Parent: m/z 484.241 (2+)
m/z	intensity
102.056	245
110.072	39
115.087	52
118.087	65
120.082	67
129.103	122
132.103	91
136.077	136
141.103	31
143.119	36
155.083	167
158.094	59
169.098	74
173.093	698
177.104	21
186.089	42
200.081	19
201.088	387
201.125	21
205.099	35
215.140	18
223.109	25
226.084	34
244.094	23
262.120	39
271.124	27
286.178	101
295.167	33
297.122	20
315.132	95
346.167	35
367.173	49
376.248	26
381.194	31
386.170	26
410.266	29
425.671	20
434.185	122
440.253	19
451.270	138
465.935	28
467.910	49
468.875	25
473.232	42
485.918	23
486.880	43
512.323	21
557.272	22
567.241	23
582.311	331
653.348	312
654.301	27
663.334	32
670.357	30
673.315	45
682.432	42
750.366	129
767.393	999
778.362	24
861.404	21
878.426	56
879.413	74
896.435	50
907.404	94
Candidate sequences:
1. AENAMRYI - firm
Modifications: none | Formula: C41H66N12O13S | Matched intensity: 69% | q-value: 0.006 | Organism: Homo sapiens | Measured neutral mass: 966.467 Da | Order not fixed by the main ion series: none
Labelled peaks:
102.056	245	imm(E)
110.072	39	?
115.087	52	?
118.087	65	?
120.082	67	?
129.103	122	?
132.103	91	y1
136.077	136	imm(Y)
141.103	31	?
143.119	36	?
155.083	167	?
158.094	59	internal-NA-28
169.098	74	?
173.093	698	a2
177.104	21	?
186.089	42	internal-NA
200.081	19	?
201.088	387	b2
201.125	21	?
205.099	35	?
215.140	18	?
223.109	25	?
226.084	34	internal-EN-18
244.094	23	internal-EN
262.120	39	?
271.124	27	?
286.178	101	?
295.167	33	y2
297.122	20	b3-18
315.132	95	b3
346.167	35	?
367.173	49	?
376.248	26	?
381.194	31	?
386.170	26	b4
410.266	29	?
425.671	20	?
434.185	122	?
440.253	19	?
451.270	138	y3
465.935	28	?
467.910	49	?
468.875	25	?
473.232	42	internal-NAMR
485.918	23	?
486.880	43	?
512.323	21	?
557.272	22	?
567.241	23	?
582.311	331	y4
653.348	312	y5
654.301	27	?
663.334	32	?
670.357	30	?
673.315	45	b6
682.432	42	?
750.366	129	y6-17
767.393	999	y6
778.362	24	?
861.404	21	?
878.426	56	y7-18
879.413	74	y7-17
896.435	50	y7
907.404	94	?

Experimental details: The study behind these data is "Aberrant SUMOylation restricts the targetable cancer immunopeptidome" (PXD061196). The sample was taken from Homo sapiens. Recorded for this sample: strain: Karpas-1106P; material: cells (cell line); health: primary mediastinal large B-cell lymphoma; extract: HLA class-I bound peptides (W6/32 immunopurification). No protease digestion was performed before the peptides were measured. Fragmentation by HCD; spectra measured on Q Exactive.